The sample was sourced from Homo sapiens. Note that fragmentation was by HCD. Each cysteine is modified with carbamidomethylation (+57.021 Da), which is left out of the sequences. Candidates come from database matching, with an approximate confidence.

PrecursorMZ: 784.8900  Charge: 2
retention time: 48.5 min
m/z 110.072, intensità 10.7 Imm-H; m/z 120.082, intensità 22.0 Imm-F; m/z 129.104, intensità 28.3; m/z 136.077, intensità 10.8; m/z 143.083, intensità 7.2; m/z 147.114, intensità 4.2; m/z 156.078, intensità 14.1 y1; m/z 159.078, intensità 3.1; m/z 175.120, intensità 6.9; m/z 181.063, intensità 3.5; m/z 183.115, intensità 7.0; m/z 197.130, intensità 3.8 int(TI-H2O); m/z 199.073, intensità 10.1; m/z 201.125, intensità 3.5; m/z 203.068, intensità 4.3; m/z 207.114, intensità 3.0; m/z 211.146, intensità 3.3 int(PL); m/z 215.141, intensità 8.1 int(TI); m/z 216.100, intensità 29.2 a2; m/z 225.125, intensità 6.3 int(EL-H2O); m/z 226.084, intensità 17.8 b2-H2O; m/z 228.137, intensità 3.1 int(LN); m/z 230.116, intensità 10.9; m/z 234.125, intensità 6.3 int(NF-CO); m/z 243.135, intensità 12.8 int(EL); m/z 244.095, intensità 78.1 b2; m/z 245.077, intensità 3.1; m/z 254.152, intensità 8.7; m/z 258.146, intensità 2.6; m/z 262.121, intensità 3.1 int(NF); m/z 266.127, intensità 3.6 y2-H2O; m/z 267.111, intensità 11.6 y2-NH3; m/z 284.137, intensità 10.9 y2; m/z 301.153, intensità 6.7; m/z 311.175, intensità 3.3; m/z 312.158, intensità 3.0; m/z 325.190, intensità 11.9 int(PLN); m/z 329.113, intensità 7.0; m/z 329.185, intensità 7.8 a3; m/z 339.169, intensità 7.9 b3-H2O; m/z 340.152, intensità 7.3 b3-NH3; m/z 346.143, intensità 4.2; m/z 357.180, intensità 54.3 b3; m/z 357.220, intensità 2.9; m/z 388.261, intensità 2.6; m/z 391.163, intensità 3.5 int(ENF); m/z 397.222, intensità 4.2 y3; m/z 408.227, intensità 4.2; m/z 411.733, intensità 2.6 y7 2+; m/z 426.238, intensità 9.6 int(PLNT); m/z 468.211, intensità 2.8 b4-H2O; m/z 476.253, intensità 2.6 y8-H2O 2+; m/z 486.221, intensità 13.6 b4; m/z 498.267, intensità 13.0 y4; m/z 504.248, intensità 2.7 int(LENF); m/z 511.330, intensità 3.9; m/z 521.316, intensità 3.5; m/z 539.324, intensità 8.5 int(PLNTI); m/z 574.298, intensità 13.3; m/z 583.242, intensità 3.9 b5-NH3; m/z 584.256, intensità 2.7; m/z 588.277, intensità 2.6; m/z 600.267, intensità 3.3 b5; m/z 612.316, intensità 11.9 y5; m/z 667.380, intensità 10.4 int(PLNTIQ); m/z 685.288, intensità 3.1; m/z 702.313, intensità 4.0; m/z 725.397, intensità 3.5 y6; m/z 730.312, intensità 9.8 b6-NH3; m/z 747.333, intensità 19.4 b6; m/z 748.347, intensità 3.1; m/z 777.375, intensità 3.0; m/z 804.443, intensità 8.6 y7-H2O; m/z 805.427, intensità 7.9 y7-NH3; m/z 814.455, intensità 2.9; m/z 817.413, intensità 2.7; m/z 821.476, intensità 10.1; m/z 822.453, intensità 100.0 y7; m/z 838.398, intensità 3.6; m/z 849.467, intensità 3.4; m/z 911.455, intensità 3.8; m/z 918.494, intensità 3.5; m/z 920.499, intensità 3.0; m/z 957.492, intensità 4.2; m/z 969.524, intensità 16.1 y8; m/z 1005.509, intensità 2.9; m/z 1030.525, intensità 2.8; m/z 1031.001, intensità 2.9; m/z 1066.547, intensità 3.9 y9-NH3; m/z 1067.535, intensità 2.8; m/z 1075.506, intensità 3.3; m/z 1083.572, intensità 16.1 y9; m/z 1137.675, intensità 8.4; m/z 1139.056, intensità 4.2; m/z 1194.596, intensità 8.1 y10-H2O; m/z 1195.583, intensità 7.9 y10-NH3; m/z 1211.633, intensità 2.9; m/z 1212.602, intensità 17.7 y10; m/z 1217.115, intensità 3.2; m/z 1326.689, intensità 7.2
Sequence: NELENFPLNTIQH
Posterior probability: 90%
Chemical formula: C69H105N19O23
Precursor mass error: +1.5 ppm
Backbone bonds with an ion: 11 of 12
Protein: Epidermal growth factor receptor kinase substrate 8 (EPS8, Q12929)
Precursor neutral mass: 1567.765 Da
Order taken from the database: N1-E2